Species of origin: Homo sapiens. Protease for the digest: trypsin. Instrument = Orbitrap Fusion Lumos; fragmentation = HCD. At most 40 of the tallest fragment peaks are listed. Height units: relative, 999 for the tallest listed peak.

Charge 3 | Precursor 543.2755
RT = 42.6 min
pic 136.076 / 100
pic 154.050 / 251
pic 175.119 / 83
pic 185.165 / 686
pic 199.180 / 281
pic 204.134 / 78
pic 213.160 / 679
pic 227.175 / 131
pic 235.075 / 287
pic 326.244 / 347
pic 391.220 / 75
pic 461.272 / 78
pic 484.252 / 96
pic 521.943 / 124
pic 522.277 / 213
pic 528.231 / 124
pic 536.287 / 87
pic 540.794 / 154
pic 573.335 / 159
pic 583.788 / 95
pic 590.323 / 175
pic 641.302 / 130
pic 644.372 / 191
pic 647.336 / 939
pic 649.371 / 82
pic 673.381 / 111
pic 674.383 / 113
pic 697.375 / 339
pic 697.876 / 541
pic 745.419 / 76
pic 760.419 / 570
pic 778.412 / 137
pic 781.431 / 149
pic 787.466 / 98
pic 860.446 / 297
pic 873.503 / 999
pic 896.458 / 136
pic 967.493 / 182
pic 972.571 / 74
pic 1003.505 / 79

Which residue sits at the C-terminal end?
The residue is arginine (R).

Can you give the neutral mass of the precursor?
In daltons, 1626.805, from (m/z − 1.00728) × 3.

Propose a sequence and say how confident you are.
SM(+15.99)VDVLADHAGELVR - secure

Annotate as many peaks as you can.
| m/z | ion |
|---|---|
| 175.119 | y1 |
| 235.075 | b2 |
| 391.220 | y7 2+ |
| 484.252 | y9 2+ |
| 521.943 | p-CH4SO 3+ |
| 522.277 | p-CH4SO 3+ isotope |
| 540.794 | y10 2+ |
| 573.335 | y5 |
| 590.323 | y11 2+ |
| 644.372 | y6 |
| 697.375 | y13 2+ |
| 697.876 | y13 2+ isotope |
| 781.431 | y7 |
| 896.458 | y8 |
| 967.493 | y9 |
Probably co-isolated: LVLLGESAVGK/2 at m/z 543.33, with y2 204.134, b2 213.160, b3 326.244, y5 461.272, y7 647.336, y8 760.419, y9 873.503, y10 972.571